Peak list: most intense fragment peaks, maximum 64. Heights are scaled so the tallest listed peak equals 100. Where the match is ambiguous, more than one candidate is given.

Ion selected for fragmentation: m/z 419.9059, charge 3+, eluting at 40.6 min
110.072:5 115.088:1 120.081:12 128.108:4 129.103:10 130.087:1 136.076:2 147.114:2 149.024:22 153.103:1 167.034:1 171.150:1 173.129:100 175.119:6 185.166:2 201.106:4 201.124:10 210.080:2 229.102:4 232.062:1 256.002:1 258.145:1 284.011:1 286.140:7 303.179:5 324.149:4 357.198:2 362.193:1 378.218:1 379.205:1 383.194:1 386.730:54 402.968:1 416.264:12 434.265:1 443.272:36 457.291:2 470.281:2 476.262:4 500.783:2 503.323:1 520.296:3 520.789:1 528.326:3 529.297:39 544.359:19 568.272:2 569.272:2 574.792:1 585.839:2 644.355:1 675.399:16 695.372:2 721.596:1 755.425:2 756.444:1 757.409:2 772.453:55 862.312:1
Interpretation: SLGDLPMKLQR
Estimated probability: 0.99
Elemental formula: C54H96N16O16S; Precursor mass error: +3.8 ppm; Protein's organism: Homo sapiens
Ions assigned: 173.129 a2, 175.119 y1, 201.106 internal-PM-CO, 201.124 b2, 229.102 internal-PM, 258.145 b3, 286.140 internal-LGD, 303.179 y2, 357.198 internal-PMK, 378.218 y6-NH3 2+, 383.194 internal-GDLP, 386.730 y6 2+, 416.264 y3, 443.272 y7 2+, 470.281 internal-LPMK, 500.783 y8 2+, 520.296 y9-H2O 2+, 520.789 y9-NH3 2+, 529.297 y9 2+, 544.359 y4, 585.839 y10 2+, 675.399 y5, 755.425 y6-NH3, 772.453 y6

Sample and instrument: The sample is from Homo sapiens. Method used for fragmentation: HCD.